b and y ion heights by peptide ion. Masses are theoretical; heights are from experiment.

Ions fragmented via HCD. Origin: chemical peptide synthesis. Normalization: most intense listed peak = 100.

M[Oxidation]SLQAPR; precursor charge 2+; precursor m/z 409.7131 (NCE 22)
175.1190 6 y1+
235.0747 51 b2+
236.1373 6 y4++
272.1717 37 y2+
292.6794 6 y5++
343.2088 72 y3+
348.1588 32 b3+
471.2674 100 y4+
476.2173 9 b4+
547.2545 6 b5+
584.3515 63 y5+
671.3835 37 y6+

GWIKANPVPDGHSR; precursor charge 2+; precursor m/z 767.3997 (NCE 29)
175.1190 2 y1+
244.1080 13 b2+
357.1921 3 b3+
456.2314 9 y4+
556.3242 5 b5+
589.3073 9 y11++
645.8493 5 y12++
668.3110 10 y6+
670.3671 5 b6+
767.3795 100 y7+
864.4323 19 y8+
866.4883 2 b8+
978.4752 12 y9+
1049.5123 13 y10+
1177.6073 5 y11+

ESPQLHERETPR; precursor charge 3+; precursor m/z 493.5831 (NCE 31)
175.1190 2 y1+
217.0819 4 b2+
272.1717 2 y2+
329.6852 5 y5++
373.2194 3 y3+
394.2065 10 y6++
462.7359 39 y7++
502.2620 3 y4+
519.2780 55 y8++
583.3073 40 y9++
631.8336 100 y10++
675.3497 7 y11++

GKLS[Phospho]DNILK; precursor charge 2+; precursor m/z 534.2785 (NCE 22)
147.1128 87 y1+
186.1237 100 b2+
244.1656 93 y4++
260.1969 57 y2+
299.2078 25 b3+
373.2809 8 y3+
441.7202 8 y7++
487.3239 43 y4+
505.7677 25 y8++
581.2331 34 b5+
602.3508 35 y5+
769.3492 37 y6+
808.3600 51 b7+
882.4332 63 y7+
921.4442 55 b8+

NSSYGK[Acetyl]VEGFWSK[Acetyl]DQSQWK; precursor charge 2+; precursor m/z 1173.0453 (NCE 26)
202.0822 10 b2+
333.1921 13 y2+
461.2507 10 y3+
548.2827 31 y4+
676.3413 13 y5+
679.3046 27 b6+
778.3730 28 b7+
791.3682 27 y6+
947.4601 12 y15++
961.4738 29 y7+
1028.9918 11 y16++
1048.5059 68 y8+
1234.5851 100 y9+
1438.6750 89 y11+
1567.7175 99 y12+
1666.7860 34 y13+

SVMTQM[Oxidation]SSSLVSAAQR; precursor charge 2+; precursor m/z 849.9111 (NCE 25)
175.1190 17 y1+
187.1077 21 b2+
303.1775 15 y2+
318.1482 14 b3+
374.2146 45 y3+
419.1959 12 b4+
445.2518 15 y4+
532.2838 100 y5+
547.2545 15 b5+
576.7875 9 y11++
631.3522 47 y6+
640.8168 13 y12++
691.3406 31 y13++
744.4363 16 y7+
756.8609 47 y14++
831.4683 27 y8+
918.5003 24 y9+
1005.5323 73 y10+
1152.5677 43 y11+
1167.5385 8 b11+
1280.6263 22 y12+
1381.6740 17 y13+
1512.7145 10 y14+

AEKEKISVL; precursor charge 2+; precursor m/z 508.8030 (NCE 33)
132.1019 82 y1+
201.0870 85 b2+
231.1703 40 y2+
293.6634 2 b5++
318.2024 8 y3+
329.1819 10 b3+
350.2054 5 b6++
393.7214 21 b7++
408.7631 83 y7++
443.2556 32 b8++
458.2245 30 b4+
473.2844 24 y8++
559.3813 26 y5+
586.3195 32 b5+
688.4240 52 y6+
699.4036 45 b6+
786.4356 46 b7+
816.5189 100 y7+
885.5040 32 b8+
945.5615 6 y8+